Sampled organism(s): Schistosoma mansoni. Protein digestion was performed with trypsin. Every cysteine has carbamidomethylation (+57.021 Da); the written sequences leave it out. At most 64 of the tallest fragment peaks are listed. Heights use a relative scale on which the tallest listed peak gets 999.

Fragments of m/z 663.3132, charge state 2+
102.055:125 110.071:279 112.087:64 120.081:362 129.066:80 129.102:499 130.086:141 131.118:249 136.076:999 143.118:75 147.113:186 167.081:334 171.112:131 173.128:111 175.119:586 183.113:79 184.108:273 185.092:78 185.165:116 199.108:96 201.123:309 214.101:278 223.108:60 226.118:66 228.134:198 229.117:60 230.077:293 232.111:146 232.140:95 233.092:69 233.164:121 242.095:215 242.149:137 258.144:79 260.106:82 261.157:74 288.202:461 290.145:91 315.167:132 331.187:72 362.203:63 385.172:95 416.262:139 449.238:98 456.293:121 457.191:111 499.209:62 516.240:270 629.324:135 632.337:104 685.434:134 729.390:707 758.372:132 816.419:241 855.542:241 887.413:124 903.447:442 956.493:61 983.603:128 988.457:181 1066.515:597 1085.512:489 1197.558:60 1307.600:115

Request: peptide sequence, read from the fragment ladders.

Precursor (2+) at m/z 663.3132: neutral mass 1324.612 Da.

y ions read from the C-terminal end; the starting point is water plus a proton (19.018):
y1 175.119: +156.101 = R
y2 232.140: +57.021 = G
y4 416.262: +184.122 = a gap, perhaps A + L/I
y6 632.337: +216.075 = a gap, perhaps D + T, or E + S
y7 729.390: +97.053 = P
y8 816.419: +87.029 = S
y9 903.447: +87.028 = S
y10 1066.515: +163.068 = Y
y11 1197.558: +131.043 = M
Difference between MH+ and the last y ion: 128.06 = Q

The steps fix QMYSSP(216.075 Da)(184.122 Da)GR, where a mass stands for residues that they leave open.

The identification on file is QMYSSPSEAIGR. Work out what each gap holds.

- SE: calculated 216.075, observed 216.075
- AI: calculated 184.121, observed 184.122
Calculated mass 1324.608 Da; observed 1324.612 Da.

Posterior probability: 99%
Fragment annotation: 175.119 y1 | 232.140 y2 | 416.262 y4 | 632.337 y6 | 729.390 y7 | 816.419 y8 | 903.447 y9 | 1066.515 y10 | 1197.558 y11 | 260.106 b2 | 242.095 b2-18 | 232.111 a2 | 242.149 AIG internal | 385.172 PSEA internal | 102.055 immonium E | 112.087 immonium R-17 | 136.076 immonium Y